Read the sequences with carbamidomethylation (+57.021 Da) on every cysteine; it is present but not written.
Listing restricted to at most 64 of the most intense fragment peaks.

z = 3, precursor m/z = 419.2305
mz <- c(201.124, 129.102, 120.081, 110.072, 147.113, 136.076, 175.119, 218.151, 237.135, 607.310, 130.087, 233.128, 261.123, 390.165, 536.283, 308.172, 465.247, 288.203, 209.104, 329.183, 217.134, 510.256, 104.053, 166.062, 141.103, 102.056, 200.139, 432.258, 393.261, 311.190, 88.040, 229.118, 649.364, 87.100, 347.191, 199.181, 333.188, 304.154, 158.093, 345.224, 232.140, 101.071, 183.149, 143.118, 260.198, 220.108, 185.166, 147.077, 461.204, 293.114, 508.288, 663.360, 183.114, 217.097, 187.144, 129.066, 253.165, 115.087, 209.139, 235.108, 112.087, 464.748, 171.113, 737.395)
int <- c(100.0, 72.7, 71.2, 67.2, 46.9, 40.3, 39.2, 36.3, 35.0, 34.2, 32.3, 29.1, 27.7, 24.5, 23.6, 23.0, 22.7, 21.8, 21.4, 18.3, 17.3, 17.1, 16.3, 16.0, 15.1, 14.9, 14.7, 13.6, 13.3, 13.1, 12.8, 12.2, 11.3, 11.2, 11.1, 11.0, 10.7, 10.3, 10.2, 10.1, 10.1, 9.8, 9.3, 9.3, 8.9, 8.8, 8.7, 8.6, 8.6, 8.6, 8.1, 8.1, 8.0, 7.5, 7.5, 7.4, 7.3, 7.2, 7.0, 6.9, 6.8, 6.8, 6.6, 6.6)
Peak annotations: {"y1": 147.113, "y2": 218.151, "y3": 347.191, "y4": 510.256, "y5": 607.310, "y5^2": 304.154, "y8^2": 464.748, "b2": 229.118, "b4": 465.247, "b4^2": 233.128, "b5": 536.283, "b6": 649.364, "y1-18": 129.102, "y1-17": 130.087, "y2-18": 200.139, "y3-18": 329.183, "a1": 88.040, "a2": 201.124, "a5": 508.288, "internal-HA": 209.104, "internal-VH-28": 209.139, "internal-VH": 237.135, "internal-PY": 261.123, "internal-YE": 293.114, "internal-VHA": 308.172, "internal-PYE": 390.165, "internal-PYEA": 461.204, "E immonium": 102.056, "H immonium": 110.072, "Y immonium": 136.076}
Candidates, best first:
1. DLVHAIPYEAK | confident
Formula: C58H90N14O17
Precursor error: +7.0 ppm
Protein: aconitate hydratase (PANT1444_LOCUS17584, A0A7S0HWX6)
Location: 583-593
Observed mass: 1254.670 Da

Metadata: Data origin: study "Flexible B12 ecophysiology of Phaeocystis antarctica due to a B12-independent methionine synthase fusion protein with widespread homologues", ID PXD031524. In terms of species, the sample is from Phaeocystis antarctica. Digestion: trypsin. The mass spectrometer used for acquisition was Q Exactive.